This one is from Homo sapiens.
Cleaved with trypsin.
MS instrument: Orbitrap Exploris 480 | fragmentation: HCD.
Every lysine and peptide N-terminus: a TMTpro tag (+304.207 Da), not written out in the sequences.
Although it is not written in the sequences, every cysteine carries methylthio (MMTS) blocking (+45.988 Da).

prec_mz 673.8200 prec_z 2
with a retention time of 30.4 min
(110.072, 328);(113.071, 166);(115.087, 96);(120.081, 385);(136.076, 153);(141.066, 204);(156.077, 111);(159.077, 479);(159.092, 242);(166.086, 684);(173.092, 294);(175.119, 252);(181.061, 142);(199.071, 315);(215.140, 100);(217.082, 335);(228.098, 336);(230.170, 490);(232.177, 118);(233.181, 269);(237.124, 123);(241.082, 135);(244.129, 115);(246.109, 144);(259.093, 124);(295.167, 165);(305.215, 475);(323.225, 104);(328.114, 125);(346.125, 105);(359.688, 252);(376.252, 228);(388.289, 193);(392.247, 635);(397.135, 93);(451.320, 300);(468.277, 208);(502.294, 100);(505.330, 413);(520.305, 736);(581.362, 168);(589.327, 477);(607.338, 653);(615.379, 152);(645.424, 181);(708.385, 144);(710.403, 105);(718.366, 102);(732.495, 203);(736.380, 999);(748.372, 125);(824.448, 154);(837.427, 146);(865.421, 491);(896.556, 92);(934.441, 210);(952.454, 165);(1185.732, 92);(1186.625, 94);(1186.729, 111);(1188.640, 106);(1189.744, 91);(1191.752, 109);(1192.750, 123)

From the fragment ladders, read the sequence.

Precursor at m/z 673.8200 and 2+, hence neutral mass 1345.625 Da.

b ladder from the N-terminus, baseline proton = 1.007:
b1 392.247: +391.240 = S with the terminal +304.21
b2 520.305: +128.058 = Q
b3 607.338: +87.033 = S
b4 736.380: +129.042 = E
b5 865.421: +129.041 = E
b6 952.454: +87.033 = S
The whole peptide (MH+ - H2O) lies 376.17 above the last b ion, matching residues left unassigned

Together the steps give SQSEES{376.17}, with each open stretch written as its mass.

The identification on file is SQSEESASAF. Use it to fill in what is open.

The gap of 376.17 is ASAF, calculated 376.175.
Calculated mass 1345.632 Da; observed 1345.625 Da.

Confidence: 0.99
What each peak is: b4 = 736.380, b2 = 520.305, y1 = 166.086, b3 = 607.338, b1 = 392.247, b5 = 865.421, b3-H2O = 589.327, intact tag = 305.215, immonium F = 120.081, internal SAS-H2O = 228.098, b6-H2O = 934.441, b6 = 952.454, a5 = 837.427, a4 = 708.385, internal SAS = 246.109, internal SEE-H2O = 328.114, y2 = 237.124, internal SEE = 346.125, b4-H2O = 718.366, b2-H2O = 502.294